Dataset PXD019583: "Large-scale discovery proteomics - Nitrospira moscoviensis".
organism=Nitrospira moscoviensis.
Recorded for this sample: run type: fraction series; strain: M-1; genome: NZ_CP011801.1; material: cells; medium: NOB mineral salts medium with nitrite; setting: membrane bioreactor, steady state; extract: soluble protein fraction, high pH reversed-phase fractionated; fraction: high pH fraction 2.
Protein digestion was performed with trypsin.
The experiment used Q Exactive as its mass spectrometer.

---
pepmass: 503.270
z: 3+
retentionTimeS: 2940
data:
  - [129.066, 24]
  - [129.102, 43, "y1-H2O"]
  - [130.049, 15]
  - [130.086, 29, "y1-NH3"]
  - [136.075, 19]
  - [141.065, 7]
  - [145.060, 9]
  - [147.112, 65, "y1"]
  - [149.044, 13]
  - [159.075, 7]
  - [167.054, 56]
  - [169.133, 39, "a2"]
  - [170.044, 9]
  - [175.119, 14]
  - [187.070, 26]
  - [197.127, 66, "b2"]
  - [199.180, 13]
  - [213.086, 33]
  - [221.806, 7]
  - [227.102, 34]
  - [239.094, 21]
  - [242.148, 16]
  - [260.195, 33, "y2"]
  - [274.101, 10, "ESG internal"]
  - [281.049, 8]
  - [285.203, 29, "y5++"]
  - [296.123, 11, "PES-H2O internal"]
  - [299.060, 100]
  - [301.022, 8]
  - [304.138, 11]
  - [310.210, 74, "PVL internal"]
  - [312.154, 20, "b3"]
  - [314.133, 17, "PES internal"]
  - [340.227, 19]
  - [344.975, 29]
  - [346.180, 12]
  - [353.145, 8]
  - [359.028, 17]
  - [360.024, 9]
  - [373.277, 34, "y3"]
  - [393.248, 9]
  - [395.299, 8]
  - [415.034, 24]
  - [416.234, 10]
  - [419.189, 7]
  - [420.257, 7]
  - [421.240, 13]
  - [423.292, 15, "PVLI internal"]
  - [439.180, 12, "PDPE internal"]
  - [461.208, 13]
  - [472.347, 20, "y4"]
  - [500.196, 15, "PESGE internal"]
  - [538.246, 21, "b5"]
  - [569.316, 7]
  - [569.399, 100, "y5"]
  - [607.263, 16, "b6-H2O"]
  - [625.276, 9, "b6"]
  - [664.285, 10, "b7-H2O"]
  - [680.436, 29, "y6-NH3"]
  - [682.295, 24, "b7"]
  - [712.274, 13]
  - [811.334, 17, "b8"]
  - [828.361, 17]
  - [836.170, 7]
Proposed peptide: VPDPESGEQPVLIK (confident, 98%)
Molecular formula: C67H110N16O23
Calculated monoisotopic mass: 1506.7930 Da
Explained intensity: 53%
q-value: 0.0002
Protein's organism: Nitrospira moscoviensis
Observed mass: 1506.788 Da
Residues the ladder does not order: V1-P2, P4-E5